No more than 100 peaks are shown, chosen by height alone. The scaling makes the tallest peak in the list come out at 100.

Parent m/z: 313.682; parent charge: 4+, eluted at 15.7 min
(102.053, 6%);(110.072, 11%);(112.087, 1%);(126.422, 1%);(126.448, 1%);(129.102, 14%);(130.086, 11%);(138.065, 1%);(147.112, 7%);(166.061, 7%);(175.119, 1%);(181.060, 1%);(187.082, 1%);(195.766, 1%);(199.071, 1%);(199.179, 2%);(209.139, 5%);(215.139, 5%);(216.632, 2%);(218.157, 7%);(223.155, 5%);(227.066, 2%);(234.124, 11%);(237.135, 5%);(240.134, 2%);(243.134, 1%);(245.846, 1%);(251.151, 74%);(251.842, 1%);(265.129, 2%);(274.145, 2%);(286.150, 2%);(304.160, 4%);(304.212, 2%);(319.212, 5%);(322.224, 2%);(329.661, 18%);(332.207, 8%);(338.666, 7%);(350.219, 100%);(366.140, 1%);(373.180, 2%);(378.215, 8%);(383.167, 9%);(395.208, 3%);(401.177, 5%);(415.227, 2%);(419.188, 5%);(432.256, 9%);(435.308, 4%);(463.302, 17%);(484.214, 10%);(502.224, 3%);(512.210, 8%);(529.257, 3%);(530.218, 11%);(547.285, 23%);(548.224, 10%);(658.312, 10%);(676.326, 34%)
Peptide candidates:
1. LHVLIEDREK (firm, 99%)
Elemental formula: C55H94N16O17; Monoisotopic mass: 1250.6983 Da; Share of listed intensity explained: 79%; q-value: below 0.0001; Protein match: alpha-glucosidase (SMACR_08660, A0A8S8ZKC9); Location: 71-80; Organism: Sordaria macrospora; Order not fixed by the main ion series: L1-H2, R8-E9
Interpreted peaks:
* 110.072 = Imm-H
* 112.087 = Imm-R-17
* 129.102 = y1-18
* 130.086 = y1-17
* 147.112 = y1
* 209.139 = int HV-28
* 215.139 = int IE-28
* 216.632 = y3(2+)
* 223.155 = a2
* 237.135 = int HV
* 243.134 = int IE
* 251.151 = b2
* 274.145 = y4(2+)
* 286.150 = int RE
* 322.224 = a3
* 329.661 = y5-18(2+)
* 332.207 = b3-18
* 338.666 = y5(2+)
* 350.219 = b3
* 383.167 = int EDR-18
* 395.208 = y6(2+)
* 401.177 = int EDR
* 415.227 = y3-17
* 432.256 = y3
* 435.308 = a4
* 463.302 = b4
* 530.218 = int EDRE
* 547.285 = y4
* 658.312 = y5-18
* 676.326 = y5

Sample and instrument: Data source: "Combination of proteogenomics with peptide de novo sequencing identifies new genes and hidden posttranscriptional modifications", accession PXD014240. The sample was sourced from Sordaria macrospora. Sample details: strain: R19027 (wild type); genotype: wild type; genome: PRJNA391581; material: mycelium; time: 7 days; medium: BMM liquid medium; method: trypsin digestion, pH 8. Digestion: trypsin.